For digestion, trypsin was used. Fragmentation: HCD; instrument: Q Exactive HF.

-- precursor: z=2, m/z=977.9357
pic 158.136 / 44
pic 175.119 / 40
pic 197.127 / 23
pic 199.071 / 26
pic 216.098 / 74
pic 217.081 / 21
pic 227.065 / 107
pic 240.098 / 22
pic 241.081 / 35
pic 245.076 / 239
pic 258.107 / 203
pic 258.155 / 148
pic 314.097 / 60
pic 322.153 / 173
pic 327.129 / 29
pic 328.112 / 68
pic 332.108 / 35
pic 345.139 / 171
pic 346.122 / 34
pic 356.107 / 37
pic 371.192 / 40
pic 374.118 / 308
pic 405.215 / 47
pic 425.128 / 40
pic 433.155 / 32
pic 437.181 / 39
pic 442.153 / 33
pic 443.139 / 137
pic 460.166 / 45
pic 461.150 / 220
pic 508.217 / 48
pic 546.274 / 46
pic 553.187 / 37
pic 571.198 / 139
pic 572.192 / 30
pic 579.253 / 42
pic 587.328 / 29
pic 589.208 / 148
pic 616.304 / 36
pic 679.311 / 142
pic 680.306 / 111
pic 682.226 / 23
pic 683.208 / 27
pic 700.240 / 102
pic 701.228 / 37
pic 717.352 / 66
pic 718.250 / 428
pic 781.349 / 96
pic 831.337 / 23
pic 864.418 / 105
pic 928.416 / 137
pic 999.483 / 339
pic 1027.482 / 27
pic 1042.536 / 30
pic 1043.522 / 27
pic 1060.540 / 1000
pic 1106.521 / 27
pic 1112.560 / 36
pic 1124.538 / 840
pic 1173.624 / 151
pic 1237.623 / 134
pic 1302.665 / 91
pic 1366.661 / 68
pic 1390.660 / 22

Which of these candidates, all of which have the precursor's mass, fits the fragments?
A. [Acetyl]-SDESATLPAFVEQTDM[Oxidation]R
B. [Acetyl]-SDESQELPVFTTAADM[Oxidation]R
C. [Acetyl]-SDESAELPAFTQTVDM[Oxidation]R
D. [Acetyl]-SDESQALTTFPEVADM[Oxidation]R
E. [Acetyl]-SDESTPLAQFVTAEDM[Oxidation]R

Choice B, [Acetyl]-SDESQELPVFTTAADM[Oxidation]R. b and y ions that find a matching peak: 6 for A, 18 for B, 6 for C, 9 for D and 6 for E.

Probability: 0.99
Labelled peaks: 175.119 y(1) | 322.153 y(2) | 437.181 y(3) | 508.217 y(4) | 579.253 y(5) | 680.306 y(6) | 781.349 y(7) | 928.416 y(8) | 1027.482 y(9) | 1124.538 y(10) | 1237.623 y(11) | 1366.661 y(12) | 245.076 b(2) | 374.118 b(3) | 461.150 b(4) | 589.208 b(5) | 718.250 b(6) | 831.337 b(7) | 258.155 y(2)-CH4SO | 616.304 y(6)-CH4SO | 717.352 y(7)-CH4SO | 864.418 y(8)-CH4SO | 1060.540 y(10)-CH4SO | 1106.521 y(10)-H2O | 1173.624 y(11)-CH4SO | 1302.665 y(12)-CH4SO | 227.065 b(2)-H2O | 356.107 b(3)-H2O | 443.139 b(4)-H2O | 571.198 b(5)-H2O | 700.240 b(6)-H2O | 701.228 b(6)-NH3 | 217.081 a(2) | 346.122 a(3) | 433.155 a(4) | 197.127 internal-PV | 216.098 internal-SQ | 240.098 internal-QE-H2O | 258.107 internal-QE | 314.097 internal-DES-H2O | 327.129 internal-ESQ-H2O | 332.108 internal-DES | 345.139 internal-ESQ | 371.192 internal-QEL | 460.166 internal-DESQ